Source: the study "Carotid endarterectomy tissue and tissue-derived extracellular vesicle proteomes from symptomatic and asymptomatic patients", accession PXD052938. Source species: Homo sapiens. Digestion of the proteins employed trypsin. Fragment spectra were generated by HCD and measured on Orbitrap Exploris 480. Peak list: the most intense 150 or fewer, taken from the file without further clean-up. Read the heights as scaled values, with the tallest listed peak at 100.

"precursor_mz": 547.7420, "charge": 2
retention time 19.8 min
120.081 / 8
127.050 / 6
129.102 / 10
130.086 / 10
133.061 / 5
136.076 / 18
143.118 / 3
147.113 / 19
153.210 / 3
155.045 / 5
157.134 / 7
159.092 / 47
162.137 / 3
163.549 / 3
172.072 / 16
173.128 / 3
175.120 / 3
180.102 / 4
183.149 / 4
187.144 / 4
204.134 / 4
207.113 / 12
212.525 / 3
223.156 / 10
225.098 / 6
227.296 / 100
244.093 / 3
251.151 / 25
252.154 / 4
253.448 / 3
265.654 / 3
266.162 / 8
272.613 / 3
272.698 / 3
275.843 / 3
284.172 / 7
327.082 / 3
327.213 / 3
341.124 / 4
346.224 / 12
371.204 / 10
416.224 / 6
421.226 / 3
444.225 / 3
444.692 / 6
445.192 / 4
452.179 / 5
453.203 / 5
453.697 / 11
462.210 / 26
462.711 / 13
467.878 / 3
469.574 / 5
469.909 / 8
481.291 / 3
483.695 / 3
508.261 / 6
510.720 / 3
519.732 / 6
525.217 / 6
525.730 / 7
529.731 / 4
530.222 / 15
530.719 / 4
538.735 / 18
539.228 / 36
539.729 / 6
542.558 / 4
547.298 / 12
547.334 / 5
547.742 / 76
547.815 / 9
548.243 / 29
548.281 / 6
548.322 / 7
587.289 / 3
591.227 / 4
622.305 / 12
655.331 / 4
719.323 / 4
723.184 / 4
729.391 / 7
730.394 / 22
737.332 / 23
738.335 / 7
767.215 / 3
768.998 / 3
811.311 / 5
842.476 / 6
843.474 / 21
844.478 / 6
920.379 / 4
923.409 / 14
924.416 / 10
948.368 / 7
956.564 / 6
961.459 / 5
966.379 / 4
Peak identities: 147.113 = y1 | 284.172 = y2 | 371.204 = y3 | 508.261 = y4 | 622.305 = y5 | 737.332 = y6 | 923.409 = y7 | 462.210 = y7²⁺ | 172.072 = b2 | 811.311 = b7 | 948.368 = b8 | 129.102 = y1-H2O | 130.086 = y1-NH3 | 266.162 = y2-H2O | 719.323 = y6-H2O | 453.203 = y7-H2O²⁺ | 453.697 = y7-NH3²⁺ | 510.720 = y8-NH3²⁺ | 155.045 = b2-NH3 | 341.124 = b3-NH3 | 920.379 = a8 | 538.735 = precursor-H2O²⁺ | 539.228 = precursor-NH3²⁺ | 547.742 = precursor²⁺ | 159.092 = imm(W) | 462.711 = y7²⁺ isotope | 539.729 = precursor-NH3²⁺ isotope | 548.243 = precursor²⁺ isotope | 738.335 = y6 isotope | 924.416 = y7 isotope
Interpretation: GNWDNHSHK [99%]
Mods: none
Molecular formula: C46H63N17O15
Matched intensity: 47%
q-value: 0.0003
Protein match: Lactadherin (MFGE8, Q08431)
Organism: Homo sapiens
Specificity: one end was not made by the enzyme
Order taken from the database: G1-N2